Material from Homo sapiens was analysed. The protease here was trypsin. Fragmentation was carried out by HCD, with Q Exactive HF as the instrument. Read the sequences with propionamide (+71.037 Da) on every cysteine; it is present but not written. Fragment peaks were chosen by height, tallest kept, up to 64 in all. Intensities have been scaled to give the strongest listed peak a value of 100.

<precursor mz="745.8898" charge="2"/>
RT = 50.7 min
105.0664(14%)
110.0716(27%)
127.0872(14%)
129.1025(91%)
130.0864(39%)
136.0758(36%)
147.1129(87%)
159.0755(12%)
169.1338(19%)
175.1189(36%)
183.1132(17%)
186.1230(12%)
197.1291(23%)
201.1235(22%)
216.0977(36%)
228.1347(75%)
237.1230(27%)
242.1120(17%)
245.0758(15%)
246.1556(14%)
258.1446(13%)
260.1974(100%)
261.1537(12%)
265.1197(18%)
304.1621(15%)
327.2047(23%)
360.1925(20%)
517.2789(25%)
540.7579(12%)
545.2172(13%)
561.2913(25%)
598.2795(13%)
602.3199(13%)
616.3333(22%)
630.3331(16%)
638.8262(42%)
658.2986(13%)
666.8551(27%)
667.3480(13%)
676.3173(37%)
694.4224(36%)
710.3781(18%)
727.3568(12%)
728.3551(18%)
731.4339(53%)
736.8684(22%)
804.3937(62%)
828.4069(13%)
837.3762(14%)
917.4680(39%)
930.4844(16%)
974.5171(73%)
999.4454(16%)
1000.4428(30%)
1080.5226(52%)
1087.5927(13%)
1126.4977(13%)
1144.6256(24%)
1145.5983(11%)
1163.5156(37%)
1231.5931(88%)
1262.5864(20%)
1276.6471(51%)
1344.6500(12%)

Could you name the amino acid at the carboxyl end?
Residue: lysine (K).

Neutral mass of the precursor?
1489.765 Da, i.e. (m/z − 1.00728) × 2.

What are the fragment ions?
[(147.1129, "y1 +K"), (260.1974, "y2 +I"), (561.2913, "y5 +EGD"), (676.3173, "y6 +D"), (804.3937, "y7 +K"), (974.5171, "y9 +GI"), (1087.5927, "y10 +L"), (1144.6256, "y11 +G"), (616.3333, "y12²⁺ +S"), (666.8551, "y13²⁺ +T"), (710.3781, "y14²⁺ +S"), (159.0755, "b2 +AS"), (930.4844, "b10"), (1231.5931, "b13 +EGD"), (1344.6500, "b14 +I"), (129.1025, "y1-H2O"), (130.0864, "y1-NH3"), (658.2986, "y6-H2O"), (242.1120, "b3-H2O"), (228.1347, "internal GLG"), (258.1446, "internal SGL")]

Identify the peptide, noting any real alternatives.
ASTSGLGIKDEGDIK
Estimated probability: 99%